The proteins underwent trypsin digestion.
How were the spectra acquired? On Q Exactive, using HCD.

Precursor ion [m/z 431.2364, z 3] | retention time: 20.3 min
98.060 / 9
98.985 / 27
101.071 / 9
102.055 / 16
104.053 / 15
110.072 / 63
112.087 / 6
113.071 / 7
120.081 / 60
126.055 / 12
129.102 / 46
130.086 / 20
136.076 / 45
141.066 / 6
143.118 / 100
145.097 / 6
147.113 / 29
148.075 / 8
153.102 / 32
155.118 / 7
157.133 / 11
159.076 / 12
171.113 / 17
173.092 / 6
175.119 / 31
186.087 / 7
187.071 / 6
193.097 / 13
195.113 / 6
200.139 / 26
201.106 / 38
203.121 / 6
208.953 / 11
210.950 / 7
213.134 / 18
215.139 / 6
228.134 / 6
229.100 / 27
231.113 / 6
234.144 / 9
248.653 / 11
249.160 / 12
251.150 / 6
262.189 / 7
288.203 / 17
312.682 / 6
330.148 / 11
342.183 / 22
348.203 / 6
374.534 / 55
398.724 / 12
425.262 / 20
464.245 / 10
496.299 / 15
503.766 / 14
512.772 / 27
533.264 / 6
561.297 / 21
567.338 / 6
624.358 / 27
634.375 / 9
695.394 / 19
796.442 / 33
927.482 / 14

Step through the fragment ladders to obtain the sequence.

Neutral mass 1290.687 Da (precursor m/z 431.2364, 3+).

Series: y; read from: C-terminus; start: water plus a proton (19.018):
y1 175.119: +156.101 = R
y2 288.203: +113.084 = L/I
y3 425.262: +137.059 = H
y4 496.299: +71.037 = A
y5 567.338: +71.039 = A
y6 624.358: +57.020 = G
y7 695.394: +71.036 = A
y8 796.442: +101.048 = T
y9 927.482: +131.040 = M
Subtracting the last y ion from MH+: 364.21 = a stretch that the mass alone does not identify

So far the sequence reads {364.21}MTAGAAHLR, with masses in place of the unread parts. I and L are not distinguished.

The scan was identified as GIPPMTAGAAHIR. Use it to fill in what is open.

364.21 Da is GIPP, whose residues add up to 364.211.
The peptide's calculated mass is 1290.687 Da.

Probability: 99%
Fragment assignments: imm M at 104.053; imm H at 110.072; imm R-NH3 at 112.087; a2+ at 143.118; internal TA-CO at 145.097; b2-H2O+ at 153.102; b2+ at 171.113; internal TA at 173.092; y1+ at 175.119; internal PP at 195.113; internal PM-CO at 201.106; y3++ at 213.134; internal PM at 229.100; y4++ at 248.653; internal HI at 251.150; y2+ at 288.203; y6++ at 312.682; internal PMT at 330.148; y10+++ at 342.183; y7++ at 348.203; y11+++ at 374.534; y8++ at 398.724; y3+ at 425.262; y9++ at 464.245; y4+ at 496.299; y10-H2O++ at 503.766; y10++ at 512.772; y11++ at 561.297; y5+ at 567.338; y6+ at 624.358; y7+ at 695.394; y8+ at 796.442; y9+ at 927.482